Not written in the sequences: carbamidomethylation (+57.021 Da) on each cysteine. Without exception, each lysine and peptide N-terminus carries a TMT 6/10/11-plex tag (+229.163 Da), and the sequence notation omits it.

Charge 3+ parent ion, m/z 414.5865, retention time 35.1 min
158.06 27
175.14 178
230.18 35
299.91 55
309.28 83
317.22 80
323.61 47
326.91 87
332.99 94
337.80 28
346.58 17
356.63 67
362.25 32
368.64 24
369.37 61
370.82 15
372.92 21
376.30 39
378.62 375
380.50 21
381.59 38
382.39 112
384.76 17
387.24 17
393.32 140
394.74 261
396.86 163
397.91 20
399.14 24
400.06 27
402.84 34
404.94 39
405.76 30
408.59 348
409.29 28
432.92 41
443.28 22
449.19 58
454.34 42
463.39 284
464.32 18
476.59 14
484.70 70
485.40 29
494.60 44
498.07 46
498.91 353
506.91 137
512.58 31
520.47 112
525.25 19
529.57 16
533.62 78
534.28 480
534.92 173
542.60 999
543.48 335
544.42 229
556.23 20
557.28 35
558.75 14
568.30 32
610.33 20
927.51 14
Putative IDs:
- SKGGHAAR: 0.99
Mods: only the fixed ones
Molecular formula: C47[13C]8H94N16[15N]2O14
Precursor error: -2.4 ppm
Backbone bonds with an ion: 4 of 7
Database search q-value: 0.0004
Protein's organism: Rattus norvegicus
Precursor neutral mass: 1240.738 Da
Fragment ions: 158.06: y1-NH3 | 175.14: y1 | 309.28: y7+++ or b5+++ | 317.22: y3 or b1 | 332.99: b6+++ | 337.80: b2++ | 394.74: b4++ | 408.59: prec-H2O+++ | 463.39: y7++ or b5++ | 498.91: b6++ | 534.28: b7++ | 568.30: y6

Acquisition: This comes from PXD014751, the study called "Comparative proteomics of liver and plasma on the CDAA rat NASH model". Taxon: Rattus norvegicus. The digestion used trypsin. Instrument and fragmentation method: Orbitrap Fusion Lumos, CID. Low-resolution MS/MS; allow 0.5 m/z on fragment masses.